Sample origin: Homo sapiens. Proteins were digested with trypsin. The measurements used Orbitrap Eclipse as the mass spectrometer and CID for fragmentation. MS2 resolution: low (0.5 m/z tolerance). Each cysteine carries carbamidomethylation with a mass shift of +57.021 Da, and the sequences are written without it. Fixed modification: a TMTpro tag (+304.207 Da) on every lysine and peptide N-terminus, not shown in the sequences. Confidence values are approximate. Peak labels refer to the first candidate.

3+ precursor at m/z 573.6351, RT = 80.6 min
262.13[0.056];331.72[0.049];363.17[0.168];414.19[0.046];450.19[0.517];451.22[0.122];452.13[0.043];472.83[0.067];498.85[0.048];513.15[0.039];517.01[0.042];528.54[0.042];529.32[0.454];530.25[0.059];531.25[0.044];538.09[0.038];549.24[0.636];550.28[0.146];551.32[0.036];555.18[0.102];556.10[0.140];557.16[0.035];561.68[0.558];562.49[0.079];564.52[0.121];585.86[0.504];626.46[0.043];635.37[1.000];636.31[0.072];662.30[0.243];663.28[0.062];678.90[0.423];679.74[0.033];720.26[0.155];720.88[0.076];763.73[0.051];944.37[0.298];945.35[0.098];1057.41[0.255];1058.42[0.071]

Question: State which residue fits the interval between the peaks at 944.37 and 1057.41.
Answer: Measured gap 113.04 versus residue mass 113.08: a match to leucine or isoleucine (L/I).

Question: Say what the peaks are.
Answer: 262.13 [y2], 363.17 [y3], 450.19 [y4], 549.24 [y5], 662.30 [y6], 331.72 [y6^2+], 944.37 [b5], 1057.41 [b6], 529.32 [b6^2+], 585.86 [b7^2+], 635.37 [b8^2+], 678.90 [b9^2+], 626.46 [b8-H2O^2+], 720.26 [b10-H2O^2+], 451.22 [y4 M+1], 550.28 [y5 M+1], 663.28 [y6 M+1], 945.35 [b5 M+1], 1058.42 [b6 M+1]

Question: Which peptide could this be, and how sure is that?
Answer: FFDDDLLVSTSR (confidence 99%)